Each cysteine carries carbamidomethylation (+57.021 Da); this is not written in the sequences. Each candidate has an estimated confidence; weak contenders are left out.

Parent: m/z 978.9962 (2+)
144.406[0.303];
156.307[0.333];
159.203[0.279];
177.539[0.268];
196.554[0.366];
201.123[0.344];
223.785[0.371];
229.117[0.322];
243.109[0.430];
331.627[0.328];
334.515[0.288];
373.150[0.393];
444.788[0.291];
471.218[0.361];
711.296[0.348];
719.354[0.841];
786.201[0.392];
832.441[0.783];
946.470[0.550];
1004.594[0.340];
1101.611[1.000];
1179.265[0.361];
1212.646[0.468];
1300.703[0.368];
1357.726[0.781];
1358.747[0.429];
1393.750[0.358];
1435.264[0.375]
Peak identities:
719.35  y6
832.44  y7
1101.61  y10
1300.70  y12
1357.73  y13
229.12  b2
471.22  b4
1212.65  y11-NH3
711.30  b7-NH3
201.12  a2
243.11  internal NQ
Call: VENQEGAQGLVINDTELK (probable, 90%)
Elemental formula: C82H137N23O32
Theoretical neutral mass: 1955.9800 Da
Intensity explained: 50%
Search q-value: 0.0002
From protein: Adenylyl cyclase-associated protein (CAP1, A0A671U7N5)
Species: Sparus aurata
Order not fixed by the main ion series: V1-E2, N3-Q4, A7-Q8, G9-V11, N13-K18

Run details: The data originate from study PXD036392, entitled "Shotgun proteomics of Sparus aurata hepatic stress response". Sample origin: Sparus aurata. Digestion: trypsin. Tandem mass spectra were obtained on Q Exactive.